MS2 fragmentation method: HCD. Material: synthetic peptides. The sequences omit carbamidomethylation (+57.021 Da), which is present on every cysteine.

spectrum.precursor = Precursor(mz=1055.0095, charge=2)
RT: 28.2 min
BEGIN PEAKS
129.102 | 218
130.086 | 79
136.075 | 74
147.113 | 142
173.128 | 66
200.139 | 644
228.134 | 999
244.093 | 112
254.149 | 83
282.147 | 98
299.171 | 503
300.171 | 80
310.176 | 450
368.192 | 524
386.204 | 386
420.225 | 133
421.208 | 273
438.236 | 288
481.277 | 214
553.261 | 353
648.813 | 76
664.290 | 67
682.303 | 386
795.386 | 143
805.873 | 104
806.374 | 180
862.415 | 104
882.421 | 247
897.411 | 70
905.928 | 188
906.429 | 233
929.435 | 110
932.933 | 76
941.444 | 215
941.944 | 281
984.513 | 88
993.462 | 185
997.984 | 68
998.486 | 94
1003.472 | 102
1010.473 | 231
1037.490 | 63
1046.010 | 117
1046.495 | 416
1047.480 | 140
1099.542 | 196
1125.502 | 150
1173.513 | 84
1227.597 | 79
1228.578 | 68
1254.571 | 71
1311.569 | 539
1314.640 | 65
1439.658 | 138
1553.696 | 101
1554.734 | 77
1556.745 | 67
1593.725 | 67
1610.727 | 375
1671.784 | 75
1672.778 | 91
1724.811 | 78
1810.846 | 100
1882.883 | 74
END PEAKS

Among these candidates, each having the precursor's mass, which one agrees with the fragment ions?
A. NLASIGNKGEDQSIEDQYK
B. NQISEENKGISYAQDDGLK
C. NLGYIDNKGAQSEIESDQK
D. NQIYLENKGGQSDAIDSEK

A fits best.

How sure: very high, 99%
Peak identities: 147.113: y1, 310.176: y2, 438.236: y3, 553.261: y4, 682.303: y5, 795.386: y6, 882.421: y7, 1010.473: y8, 1125.502: y9, 1311.569: y11, 1439.658: y12, 1553.696: y13, 1610.727: y14, 805.873: y14 2+, 862.415: y15 2+, 1810.846: y16, 905.928: y16 2+, 941.444: y17 2+, 997.984: y18 2+, 228.134: b2, 299.171: b3, 386.204: b4, 984.513: b10, 1099.542: b11, 1227.597: b12, 1314.640: b13, 1556.745: b15, 1671.784: b16, 129.102: y1-H2O, 130.086: y1-NH3, 420.225: y3-H2O, 421.208: y3-NH3, 664.290: y5-H2O, 993.462: y8-NH3, 1593.725: y14-NH3, 897.411: y16-NH3 2+, 932.933: y17-NH3 2+, 282.147: b3-NH3, 368.192: b4-H2O, 481.277: b5-H2O, 648.813: b13-H2O 2+, 200.139: a2, 1046.010: precursor-H2O 2+, 1046.495: precursor-NH3 2+, 244.093: int(DQ), 136.075: Imm-Y, 806.374: y14 2+ 13C, 906.429: y16 2+ 13C, 941.944: y17 2+ 13C, 998.486: y18 2+ 13C, 1672.778: b16 13C